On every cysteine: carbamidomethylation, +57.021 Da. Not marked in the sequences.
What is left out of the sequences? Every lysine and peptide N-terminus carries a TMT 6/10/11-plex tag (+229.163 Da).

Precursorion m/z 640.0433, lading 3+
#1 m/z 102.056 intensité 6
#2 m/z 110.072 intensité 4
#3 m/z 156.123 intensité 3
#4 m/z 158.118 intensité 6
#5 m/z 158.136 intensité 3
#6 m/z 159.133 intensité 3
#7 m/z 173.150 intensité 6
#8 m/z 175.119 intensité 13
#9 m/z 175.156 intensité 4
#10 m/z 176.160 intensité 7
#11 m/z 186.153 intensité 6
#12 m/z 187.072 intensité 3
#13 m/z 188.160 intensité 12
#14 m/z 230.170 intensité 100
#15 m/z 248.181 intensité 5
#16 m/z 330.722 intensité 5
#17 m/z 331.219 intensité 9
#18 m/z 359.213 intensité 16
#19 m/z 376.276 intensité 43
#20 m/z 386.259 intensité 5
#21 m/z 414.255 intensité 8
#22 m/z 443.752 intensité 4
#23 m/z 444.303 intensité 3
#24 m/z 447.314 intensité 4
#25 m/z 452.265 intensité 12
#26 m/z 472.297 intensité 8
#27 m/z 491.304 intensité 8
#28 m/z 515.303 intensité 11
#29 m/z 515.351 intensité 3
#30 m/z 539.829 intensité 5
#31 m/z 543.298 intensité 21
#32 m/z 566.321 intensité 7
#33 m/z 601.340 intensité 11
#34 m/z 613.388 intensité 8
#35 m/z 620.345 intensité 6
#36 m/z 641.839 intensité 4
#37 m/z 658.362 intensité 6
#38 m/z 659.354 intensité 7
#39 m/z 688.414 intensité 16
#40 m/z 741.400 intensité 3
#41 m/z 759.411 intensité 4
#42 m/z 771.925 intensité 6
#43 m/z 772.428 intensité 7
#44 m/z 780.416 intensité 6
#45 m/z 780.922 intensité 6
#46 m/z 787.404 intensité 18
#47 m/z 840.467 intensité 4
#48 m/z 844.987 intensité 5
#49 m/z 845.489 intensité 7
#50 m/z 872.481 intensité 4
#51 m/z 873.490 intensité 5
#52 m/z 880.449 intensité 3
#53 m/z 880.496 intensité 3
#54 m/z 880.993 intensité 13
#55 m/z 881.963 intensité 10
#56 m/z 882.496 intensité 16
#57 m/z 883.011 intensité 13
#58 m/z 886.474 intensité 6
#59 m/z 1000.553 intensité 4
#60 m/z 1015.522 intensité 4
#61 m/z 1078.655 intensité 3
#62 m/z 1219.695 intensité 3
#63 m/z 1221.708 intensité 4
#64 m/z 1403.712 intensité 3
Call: PSEPTVTKEDK (almost certain)
Modified residues: only the fixed ones; Formula: C76[13C]12H147N16[15N]3O27; Explained intensity: 44%; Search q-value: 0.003; Organism: Mus musculus; Measured neutral mass: 1917.108 Da; Specificity: one end was not made by the enzyme
What each peak is:
102.056: immonium E
230.170: intact tag
376.276: y1
386.259: a2
414.255: b2
491.304: y2
515.303: a3
539.829: y5 2+
543.298: b3
620.345: y3
688.414: y8 2+
741.400: b5
771.925: b10 2+
772.428: b10 2+ iso1
840.467: b6
1078.655: y5

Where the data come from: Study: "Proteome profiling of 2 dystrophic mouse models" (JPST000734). Sample: Mus musculus. Recorded for this sample: strain: C57BL/6 background; material: tibialis anterior muscle; health: mixed: healthy and Duchenne muscular dystrophy models; time: 16 weeks of age; multiplexed genotypes: wild type, mdx, mdx52 (3 mice each); fraction: IEF fraction 65. Protease: trypsin. The instrument was Q Exactive, and the fragmentation method was HCD.